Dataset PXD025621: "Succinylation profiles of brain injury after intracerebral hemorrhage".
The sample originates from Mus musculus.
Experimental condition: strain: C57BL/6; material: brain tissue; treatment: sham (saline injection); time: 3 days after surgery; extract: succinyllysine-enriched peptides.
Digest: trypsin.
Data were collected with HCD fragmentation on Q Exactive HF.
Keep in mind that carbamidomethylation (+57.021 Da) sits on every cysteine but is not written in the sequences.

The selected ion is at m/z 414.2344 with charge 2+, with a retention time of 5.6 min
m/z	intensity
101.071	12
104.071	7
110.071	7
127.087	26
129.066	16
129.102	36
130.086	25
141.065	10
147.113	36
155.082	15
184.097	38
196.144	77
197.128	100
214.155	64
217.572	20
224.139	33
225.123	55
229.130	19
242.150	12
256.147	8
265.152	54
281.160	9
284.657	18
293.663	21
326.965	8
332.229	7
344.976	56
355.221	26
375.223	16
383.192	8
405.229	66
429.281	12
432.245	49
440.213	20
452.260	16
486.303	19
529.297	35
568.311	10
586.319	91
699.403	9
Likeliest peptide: QLGPGK[Succinyl]K - 0.99
Molecular formula: C36H62N10O12 | Calculated mass: 826.4549 Da | Precursor mass error: -0.7 ppm | Share of listed intensity explained: 59% | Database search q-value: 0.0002 | Protein match: Excitatory amino acid transporter 2 (Slc1a2, P43006) | Residues: 152-158 | Organism: Mus musculus | Observed mass: 826.454 Da
Assignments: y5 586.319, parent-H2O++ 405.229, a2 214.155, b2-NH3 225.123, y4++ 265.152, y3 432.245, y1 147.113, y1-H2O 129.102, y4 529.297, b2-H2O 224.139, GP-CO internal 127.087, y1-NH3 130.086, y5++ 293.663, GPGK[Succinyl] internal 440.213, y2 375.223, GP internal 155.082, a1 101.071, b2 242.150, b3-H2O 281.160, y6 699.403, PGK[Succinyl] internal 383.192